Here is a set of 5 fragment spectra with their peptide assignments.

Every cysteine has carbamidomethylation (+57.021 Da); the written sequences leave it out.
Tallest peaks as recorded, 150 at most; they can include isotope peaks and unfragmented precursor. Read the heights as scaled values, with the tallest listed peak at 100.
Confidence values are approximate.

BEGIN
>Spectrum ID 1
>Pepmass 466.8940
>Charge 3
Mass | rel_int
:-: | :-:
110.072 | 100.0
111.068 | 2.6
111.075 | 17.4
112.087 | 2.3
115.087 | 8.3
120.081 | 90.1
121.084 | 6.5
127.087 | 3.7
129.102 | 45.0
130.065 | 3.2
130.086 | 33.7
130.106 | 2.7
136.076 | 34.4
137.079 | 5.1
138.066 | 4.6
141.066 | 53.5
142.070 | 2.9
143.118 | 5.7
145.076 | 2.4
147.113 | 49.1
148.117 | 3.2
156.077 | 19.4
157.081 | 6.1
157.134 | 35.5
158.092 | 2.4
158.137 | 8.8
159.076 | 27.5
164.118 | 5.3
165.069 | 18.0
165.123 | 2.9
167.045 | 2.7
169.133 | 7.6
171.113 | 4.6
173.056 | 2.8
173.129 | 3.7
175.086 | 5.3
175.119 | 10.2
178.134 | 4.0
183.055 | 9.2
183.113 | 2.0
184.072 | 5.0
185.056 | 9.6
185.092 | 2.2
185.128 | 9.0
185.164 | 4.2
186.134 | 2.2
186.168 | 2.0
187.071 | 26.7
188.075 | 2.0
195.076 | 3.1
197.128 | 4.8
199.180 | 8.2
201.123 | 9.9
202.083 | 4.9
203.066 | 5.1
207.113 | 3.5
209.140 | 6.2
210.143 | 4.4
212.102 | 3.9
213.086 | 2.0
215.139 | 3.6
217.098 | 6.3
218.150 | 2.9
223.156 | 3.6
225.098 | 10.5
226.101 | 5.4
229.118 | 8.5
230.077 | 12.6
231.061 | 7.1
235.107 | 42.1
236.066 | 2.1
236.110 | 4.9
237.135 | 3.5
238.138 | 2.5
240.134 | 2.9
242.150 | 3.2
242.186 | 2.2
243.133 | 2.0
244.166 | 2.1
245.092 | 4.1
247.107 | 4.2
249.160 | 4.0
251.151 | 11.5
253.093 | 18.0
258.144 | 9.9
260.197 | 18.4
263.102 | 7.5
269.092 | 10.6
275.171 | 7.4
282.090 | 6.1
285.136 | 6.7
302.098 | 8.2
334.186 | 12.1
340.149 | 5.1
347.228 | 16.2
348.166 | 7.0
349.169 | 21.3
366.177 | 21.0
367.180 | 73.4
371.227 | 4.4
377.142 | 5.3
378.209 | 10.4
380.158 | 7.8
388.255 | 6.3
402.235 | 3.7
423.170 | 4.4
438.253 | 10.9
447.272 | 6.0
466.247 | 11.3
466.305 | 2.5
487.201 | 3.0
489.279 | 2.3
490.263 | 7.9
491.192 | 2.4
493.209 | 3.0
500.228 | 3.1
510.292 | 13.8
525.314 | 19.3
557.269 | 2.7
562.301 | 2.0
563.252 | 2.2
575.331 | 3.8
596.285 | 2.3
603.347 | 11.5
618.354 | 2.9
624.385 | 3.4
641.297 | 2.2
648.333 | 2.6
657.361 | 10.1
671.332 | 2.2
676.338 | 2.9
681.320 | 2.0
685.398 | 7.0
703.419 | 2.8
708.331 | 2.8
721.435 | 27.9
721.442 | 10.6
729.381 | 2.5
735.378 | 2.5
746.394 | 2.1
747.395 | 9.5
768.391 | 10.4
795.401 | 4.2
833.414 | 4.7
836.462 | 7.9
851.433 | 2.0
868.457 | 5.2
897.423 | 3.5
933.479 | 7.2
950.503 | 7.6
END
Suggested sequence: ADDFNDPVHLQK 99%
Mass error: +1.9 ppm | Bond coverage: 10 of 11
Annotated peaks:
m/z 147.113: y1
m/z 275.171: y2
m/z 388.255: y3
m/z 525.314: y4
m/z 624.385: y5
m/z 721.435: y6
m/z 836.462: y7
m/z 950.503: y8
m/z 187.071: b2
m/z 302.098: b3
m/z 129.102: y1-H2O
m/z 130.086: y1-NH3
m/z 258.144: y2-NH3
m/z 371.227: y3-NH3
m/z 933.479: y8-NH3
m/z 159.076: a2
m/z 334.186: internal-PVH
m/z 377.142: internal-DFN
m/z 447.272: internal-PVHL
m/z 575.331: internal-PVHLQ
m/z 110.072: immonium H
m/z 120.081: immonium F
m/z 111.075: immonium H+i
m/z 121.084: immonium F+i
m/z 130.106: y1-H2O+i
m/z 148.117: y1+i
m/z 188.075: b2+i

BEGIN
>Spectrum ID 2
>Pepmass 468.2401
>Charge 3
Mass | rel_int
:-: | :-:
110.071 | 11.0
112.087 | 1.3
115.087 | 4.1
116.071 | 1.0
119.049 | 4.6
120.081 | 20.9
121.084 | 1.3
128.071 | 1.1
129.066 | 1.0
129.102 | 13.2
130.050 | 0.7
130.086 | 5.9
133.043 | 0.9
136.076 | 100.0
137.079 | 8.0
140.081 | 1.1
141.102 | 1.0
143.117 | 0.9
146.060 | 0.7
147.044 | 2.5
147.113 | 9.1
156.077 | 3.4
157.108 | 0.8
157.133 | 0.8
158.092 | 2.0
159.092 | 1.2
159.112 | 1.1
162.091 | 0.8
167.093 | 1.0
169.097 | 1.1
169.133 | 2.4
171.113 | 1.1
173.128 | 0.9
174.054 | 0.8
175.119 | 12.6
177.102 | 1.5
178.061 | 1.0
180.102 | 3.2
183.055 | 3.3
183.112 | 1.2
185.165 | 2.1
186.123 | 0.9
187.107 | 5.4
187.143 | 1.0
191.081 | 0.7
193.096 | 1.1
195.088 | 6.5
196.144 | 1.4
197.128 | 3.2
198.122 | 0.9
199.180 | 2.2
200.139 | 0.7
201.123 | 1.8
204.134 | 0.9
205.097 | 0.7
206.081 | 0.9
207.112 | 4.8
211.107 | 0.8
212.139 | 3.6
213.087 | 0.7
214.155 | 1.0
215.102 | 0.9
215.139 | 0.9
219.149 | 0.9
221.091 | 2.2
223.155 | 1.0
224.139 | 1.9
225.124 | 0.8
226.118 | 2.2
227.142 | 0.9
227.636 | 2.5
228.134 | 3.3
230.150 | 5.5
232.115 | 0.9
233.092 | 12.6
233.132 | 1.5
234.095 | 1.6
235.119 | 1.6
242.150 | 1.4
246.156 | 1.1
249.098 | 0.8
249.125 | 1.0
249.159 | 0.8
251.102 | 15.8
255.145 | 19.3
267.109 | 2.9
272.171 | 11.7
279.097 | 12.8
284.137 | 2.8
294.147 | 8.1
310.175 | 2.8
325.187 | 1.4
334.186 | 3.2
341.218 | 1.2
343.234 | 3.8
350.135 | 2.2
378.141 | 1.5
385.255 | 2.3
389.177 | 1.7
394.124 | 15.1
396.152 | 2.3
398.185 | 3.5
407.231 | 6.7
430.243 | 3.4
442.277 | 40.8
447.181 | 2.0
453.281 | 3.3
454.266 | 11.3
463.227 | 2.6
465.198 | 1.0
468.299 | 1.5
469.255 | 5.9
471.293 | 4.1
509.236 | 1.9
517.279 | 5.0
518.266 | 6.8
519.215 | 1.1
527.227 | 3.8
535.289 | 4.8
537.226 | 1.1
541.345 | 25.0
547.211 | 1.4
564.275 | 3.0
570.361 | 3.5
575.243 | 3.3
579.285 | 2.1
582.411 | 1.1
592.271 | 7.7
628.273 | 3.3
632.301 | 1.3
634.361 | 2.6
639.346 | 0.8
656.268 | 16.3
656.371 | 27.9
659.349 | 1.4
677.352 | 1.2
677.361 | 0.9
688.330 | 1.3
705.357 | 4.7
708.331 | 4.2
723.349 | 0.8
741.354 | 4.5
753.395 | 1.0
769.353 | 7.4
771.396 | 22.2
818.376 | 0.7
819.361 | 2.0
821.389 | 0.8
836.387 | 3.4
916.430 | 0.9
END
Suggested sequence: M(+15.99)IHEELVQLM(+15.99)K 90%
Mass error: -0.8 ppm | Bond coverage: 8 of 10
Annotated peaks:
m/z 147.113: y1
m/z 294.147: y2
m/z 407.231: y3
m/z 535.289: y4
m/z 634.361: y5
m/z 398.185: b3
m/z 527.227: b4
m/z 656.268: b5
m/z 769.353: b6
m/z 129.102: y1-H2O
m/z 130.086: y1-NH3
m/z 230.150: y2-CH4SO
m/z 343.234: y3-CH4SO
m/z 471.293: y4-CH4SO
m/z 517.279: y4-H2O
m/z 518.266: y4-NH3
m/z 570.361: y5-CH4SO
m/z 197.128: b2-CH4SO
m/z 334.186: b3-CH4SO
m/z 463.227: b4-CH4SO
m/z 592.271: b5-CH4SO
m/z 705.357: b6-CH4SO
m/z 233.132: a2
m/z 628.273: a5
m/z 741.354: a6
m/z 110.071: immonium H

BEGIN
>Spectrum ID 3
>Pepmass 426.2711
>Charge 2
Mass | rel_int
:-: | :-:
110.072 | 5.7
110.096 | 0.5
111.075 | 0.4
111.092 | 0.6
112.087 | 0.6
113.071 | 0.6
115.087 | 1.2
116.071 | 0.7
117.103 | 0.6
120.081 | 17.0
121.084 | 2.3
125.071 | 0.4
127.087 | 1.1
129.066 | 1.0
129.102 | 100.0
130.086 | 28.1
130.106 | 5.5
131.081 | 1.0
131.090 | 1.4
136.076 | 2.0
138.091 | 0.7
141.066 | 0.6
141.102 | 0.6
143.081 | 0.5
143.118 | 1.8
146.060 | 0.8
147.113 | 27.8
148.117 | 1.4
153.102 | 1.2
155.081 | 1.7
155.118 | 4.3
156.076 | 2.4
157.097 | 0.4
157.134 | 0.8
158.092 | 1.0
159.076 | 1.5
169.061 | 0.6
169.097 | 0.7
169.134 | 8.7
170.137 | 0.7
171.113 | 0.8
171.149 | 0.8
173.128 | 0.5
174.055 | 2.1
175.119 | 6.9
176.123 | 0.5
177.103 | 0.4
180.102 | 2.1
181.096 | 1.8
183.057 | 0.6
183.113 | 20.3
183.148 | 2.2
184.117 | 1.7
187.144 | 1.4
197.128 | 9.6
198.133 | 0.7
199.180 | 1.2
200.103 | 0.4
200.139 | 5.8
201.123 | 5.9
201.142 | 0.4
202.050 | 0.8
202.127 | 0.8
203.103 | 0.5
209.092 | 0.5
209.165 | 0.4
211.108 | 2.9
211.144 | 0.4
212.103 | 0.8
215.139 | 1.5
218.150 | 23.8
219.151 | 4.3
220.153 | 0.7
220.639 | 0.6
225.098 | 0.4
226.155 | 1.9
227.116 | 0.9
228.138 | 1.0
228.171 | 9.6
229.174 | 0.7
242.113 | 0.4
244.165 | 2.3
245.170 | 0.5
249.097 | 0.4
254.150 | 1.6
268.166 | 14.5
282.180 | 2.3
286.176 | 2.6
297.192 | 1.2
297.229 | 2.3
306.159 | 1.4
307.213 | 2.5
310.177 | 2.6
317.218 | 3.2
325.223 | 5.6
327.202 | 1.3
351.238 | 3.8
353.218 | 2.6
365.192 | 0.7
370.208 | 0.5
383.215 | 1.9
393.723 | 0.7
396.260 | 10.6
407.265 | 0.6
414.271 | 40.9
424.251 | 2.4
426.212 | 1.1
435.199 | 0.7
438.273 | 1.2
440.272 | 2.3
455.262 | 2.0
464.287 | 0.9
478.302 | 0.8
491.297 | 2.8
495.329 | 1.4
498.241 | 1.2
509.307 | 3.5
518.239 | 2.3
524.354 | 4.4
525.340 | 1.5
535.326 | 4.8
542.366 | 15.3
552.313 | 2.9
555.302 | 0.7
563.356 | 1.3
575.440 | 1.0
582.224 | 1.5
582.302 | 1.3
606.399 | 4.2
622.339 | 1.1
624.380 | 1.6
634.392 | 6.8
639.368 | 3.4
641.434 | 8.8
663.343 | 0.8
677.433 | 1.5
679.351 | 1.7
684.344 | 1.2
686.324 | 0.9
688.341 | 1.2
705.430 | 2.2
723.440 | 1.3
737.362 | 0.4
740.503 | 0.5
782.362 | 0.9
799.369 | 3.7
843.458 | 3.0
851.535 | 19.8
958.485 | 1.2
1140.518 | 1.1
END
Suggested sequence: (-17.03)-QVVKPVAK 99%
Mass error: +0.0 ppm | Bond coverage: 7 of 7
Annotated peaks:
m/z 147.113: y1
m/z 218.150: y2
m/z 317.218: y3
m/z 414.271: y4
m/z 542.366: y5
m/z 641.434: y6
m/z 740.503: y7
m/z 211.108: b2
m/z 310.177: b3
m/z 438.273: b4
m/z 535.326: b5
m/z 268.166: b5(2+)
m/z 634.392: b6
m/z 705.430: b7
m/z 353.218: b7(2+)
m/z 129.102: y1-H2O
m/z 130.086: y1-NH3
m/z 200.139: y2-H2O
m/z 201.123: y2-NH3
m/z 396.260: y4-H2O
m/z 525.340: y5-NH3
m/z 183.113: a2
m/z 282.180: a3
m/z 606.399: a6
m/z 677.433: a7
m/z 851.535: precursor
m/z 143.118: internal-VA-CO
m/z 169.134: internal-PV-CO
m/z 171.113: internal-VA
m/z 197.128: internal-PV
m/z 226.155: internal-KP
m/z 228.171: internal-VK
m/z 325.223: internal-VKP
m/z 130.106: y1-H2O+i
m/z 131.090: y1-NH3+i
m/z 148.117: y1+i
m/z 170.137: internal-PV-CO+i
m/z 184.117: a2+i
m/z 198.133: internal-PV+i
m/z 201.142: y2-H2O+i
m/z 202.127: y2-NH3+i
m/z 219.151: y2+i
m/z 220.153: y2+2i
m/z 229.174: internal-VK+i

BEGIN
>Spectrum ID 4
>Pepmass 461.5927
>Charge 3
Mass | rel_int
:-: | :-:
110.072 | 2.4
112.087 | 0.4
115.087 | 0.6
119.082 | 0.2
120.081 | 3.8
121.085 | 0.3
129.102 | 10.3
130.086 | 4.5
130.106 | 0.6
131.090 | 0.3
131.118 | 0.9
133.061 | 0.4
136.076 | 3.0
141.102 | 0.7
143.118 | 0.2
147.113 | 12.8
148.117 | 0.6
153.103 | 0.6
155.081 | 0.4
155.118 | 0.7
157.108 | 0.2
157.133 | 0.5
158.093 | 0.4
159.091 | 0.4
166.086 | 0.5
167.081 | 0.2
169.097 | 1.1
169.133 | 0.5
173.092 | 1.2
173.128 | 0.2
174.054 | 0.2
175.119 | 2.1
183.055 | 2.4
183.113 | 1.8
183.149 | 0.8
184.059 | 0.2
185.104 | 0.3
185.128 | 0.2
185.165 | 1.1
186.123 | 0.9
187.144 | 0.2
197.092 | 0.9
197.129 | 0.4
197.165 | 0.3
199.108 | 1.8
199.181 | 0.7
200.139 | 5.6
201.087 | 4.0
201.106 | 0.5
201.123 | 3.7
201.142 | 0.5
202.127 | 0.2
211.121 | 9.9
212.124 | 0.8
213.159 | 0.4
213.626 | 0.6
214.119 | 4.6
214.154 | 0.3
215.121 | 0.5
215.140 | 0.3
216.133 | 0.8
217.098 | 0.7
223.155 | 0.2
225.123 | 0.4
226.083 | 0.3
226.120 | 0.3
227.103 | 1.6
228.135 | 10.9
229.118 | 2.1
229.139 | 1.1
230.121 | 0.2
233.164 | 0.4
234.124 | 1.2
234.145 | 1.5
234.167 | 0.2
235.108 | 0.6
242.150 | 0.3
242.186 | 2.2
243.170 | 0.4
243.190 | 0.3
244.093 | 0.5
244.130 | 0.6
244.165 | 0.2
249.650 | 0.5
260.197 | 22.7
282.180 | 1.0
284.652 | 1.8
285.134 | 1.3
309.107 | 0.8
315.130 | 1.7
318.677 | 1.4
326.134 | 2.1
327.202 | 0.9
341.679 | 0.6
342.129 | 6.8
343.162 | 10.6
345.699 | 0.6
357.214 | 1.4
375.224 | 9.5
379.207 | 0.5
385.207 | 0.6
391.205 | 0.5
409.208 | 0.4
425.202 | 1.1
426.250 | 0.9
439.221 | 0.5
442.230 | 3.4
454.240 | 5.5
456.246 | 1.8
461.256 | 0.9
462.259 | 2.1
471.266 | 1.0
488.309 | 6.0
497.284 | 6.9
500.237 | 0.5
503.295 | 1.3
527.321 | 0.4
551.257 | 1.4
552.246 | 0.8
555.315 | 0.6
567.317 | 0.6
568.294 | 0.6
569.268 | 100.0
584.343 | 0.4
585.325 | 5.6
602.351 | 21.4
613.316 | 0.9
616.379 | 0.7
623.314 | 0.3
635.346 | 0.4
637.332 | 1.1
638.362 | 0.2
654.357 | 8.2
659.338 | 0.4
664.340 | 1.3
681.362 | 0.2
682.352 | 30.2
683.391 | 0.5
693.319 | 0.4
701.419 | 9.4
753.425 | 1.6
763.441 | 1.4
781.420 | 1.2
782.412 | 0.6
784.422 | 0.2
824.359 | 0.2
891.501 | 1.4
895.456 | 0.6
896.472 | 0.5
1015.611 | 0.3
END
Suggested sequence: ARPEDIVNLDLK 99%
Mass error: -0.2 ppm | Bond coverage: 8 of 11
Annotated peaks:
m/z 147.113: y1
m/z 260.197: y2
m/z 375.224: y3
m/z 488.309: y4
m/z 602.351: y5
m/z 701.419: y6
m/z 454.240: b4
m/z 569.268: b5
m/z 285.134: b5(2+)
m/z 682.352: b6
m/z 341.679: b6(2+)
m/z 781.420: b7
m/z 895.456: b8
m/z 129.102: y1-H2O
m/z 130.086: y1-NH3
m/z 242.186: y2-H2O
m/z 243.170: y2-NH3
m/z 357.214: y3-H2O
m/z 584.343: y5-H2O
m/z 585.325: y5-NH3
m/z 211.121: b2-NH3
m/z 551.257: b5-H2O
m/z 552.246: b5-NH3
m/z 664.340: b6-H2O
m/z 654.357: a6
m/z 753.425: a7
m/z 185.165: internal-IV-CO
m/z 186.123: internal-VN-CO
m/z 199.108: internal-PE-CO
m/z 200.139: internal-NL-CO
m/z 201.123: internal-DI-CO
m/z 213.159: internal-IV
m/z 214.119: internal-VN
m/z 227.103: internal-PE
m/z 228.135: internal-NL
m/z 229.118: internal-DI
m/z 327.202: internal-IVN
m/z 342.129: internal-PED
m/z 343.162: internal-NLD
m/z 442.230: internal-DIVN
m/z 456.246: internal-NLDL
m/z 112.087: immonium R-NH3
m/z 130.106: y1-H2O+i
m/z 131.090: y1-NH3+i
m/z 148.117: y1+i
m/z 202.127: internal-DI-CO+i
m/z 212.124: b2-NH3+i
m/z 215.121: internal-VN+i
m/z 229.139: internal-NL+i
m/z 230.121: internal-DI+i
m/z 243.190: y2-H2O+i

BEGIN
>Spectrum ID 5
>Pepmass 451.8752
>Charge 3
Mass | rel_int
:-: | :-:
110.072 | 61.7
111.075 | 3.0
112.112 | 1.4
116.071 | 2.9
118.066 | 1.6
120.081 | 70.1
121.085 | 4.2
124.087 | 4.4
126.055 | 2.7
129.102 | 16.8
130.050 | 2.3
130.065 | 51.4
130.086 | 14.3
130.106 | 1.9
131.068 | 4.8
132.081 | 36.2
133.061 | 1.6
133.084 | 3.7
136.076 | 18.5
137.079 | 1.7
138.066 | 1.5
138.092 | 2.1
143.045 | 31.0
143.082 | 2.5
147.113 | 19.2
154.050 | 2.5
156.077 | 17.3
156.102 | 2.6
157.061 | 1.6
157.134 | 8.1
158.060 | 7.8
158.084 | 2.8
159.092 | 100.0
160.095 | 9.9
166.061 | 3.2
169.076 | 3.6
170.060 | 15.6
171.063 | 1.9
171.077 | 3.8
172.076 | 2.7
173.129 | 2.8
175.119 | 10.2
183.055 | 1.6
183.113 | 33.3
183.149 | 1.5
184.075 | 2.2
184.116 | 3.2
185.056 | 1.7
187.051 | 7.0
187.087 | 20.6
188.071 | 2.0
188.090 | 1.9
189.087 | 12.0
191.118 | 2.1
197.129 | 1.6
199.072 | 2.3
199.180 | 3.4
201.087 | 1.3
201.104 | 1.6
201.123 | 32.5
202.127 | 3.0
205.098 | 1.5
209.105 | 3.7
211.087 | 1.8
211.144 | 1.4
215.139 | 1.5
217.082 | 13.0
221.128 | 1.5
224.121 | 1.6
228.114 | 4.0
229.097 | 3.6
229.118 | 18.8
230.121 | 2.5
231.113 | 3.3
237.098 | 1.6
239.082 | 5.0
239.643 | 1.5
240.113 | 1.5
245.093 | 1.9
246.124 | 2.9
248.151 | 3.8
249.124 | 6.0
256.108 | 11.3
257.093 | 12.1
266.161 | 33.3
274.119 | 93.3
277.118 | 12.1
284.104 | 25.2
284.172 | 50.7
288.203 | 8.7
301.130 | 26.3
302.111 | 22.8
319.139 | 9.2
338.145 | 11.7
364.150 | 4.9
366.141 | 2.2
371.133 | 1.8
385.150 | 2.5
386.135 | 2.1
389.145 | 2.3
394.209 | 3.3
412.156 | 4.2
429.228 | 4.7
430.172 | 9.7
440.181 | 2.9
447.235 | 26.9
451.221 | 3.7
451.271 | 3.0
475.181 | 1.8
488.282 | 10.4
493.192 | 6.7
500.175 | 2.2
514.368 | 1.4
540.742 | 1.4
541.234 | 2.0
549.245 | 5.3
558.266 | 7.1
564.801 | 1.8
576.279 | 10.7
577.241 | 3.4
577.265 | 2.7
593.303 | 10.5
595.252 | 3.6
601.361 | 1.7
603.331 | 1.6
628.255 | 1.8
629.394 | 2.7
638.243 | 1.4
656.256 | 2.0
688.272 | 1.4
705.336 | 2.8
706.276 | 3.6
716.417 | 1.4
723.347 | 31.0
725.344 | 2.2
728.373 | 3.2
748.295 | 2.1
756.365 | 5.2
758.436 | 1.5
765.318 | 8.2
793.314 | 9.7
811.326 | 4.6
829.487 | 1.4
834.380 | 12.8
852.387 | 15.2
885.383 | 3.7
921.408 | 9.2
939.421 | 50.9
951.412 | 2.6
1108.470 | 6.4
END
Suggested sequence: LDWSEFEYHK 99%
Mass error: +0.0 ppm | Bond coverage: 8 of 9 | Source protein: Uncharacterized protein LOC118279217 (LOC118279217, A0A9R0DWW1) | Residues: 588-597
Annotated peaks:
m/z 147.113: y1
m/z 284.172: y2
m/z 447.235: y3
m/z 224.121: y3(2+)
m/z 576.279: y4
m/z 723.347: y5
m/z 852.387: y6
m/z 939.421: y7
m/z 229.118: b2
m/z 129.102: y1-H2O
m/z 130.086: y1-NH3
m/z 266.161: y2-H2O
m/z 429.228: y3-H2O
m/z 558.266: y4-H2O
m/z 705.336: y5-H2O
m/z 834.380: y6-H2O
m/z 921.408: y7-H2O
m/z 1108.470: y8-NH3
m/z 595.252: b9-H2O(2+)
m/z 201.123: a2
m/z 189.087: internal-SE-CO
m/z 199.072: internal-SE-H2O
m/z 217.082: internal-SE
m/z 246.124: internal-WS-CO
m/z 249.124: internal-EF-CO
m/z 256.108: internal-WS-H2O
m/z 274.119: internal-WS
m/z 277.118: internal-EF
m/z 301.130: internal-YH
m/z 302.111: internal-DW
m/z 364.150: internal-SEF
m/z 371.133: internal-DWS-H2O
m/z 389.145: internal-DWS
m/z 430.172: internal-EYH
m/z 440.181: internal-FEY
m/z 493.192: internal-SEFE
m/z 577.241: internal-FEYH
m/z 110.072: immonium H
m/z 120.081: immonium F
m/z 136.076: immonium Y
m/z 159.092: immonium W
m/z 111.075: immonium H+i
m/z 121.085: immonium F+i
m/z 137.079: immonium Y+i
m/z 160.095: immonium W+i
m/z 202.127: a2+i
m/z 230.121: b2+i

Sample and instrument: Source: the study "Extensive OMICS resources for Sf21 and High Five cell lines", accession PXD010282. Species in the dataset: Spodoptera frugiperda and Trichoplusia ni. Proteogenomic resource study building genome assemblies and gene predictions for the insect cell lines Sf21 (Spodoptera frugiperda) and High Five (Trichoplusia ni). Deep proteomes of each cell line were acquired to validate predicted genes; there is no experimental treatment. Digest: trypsin. Note that fragments of known charge are reported as if singly charged.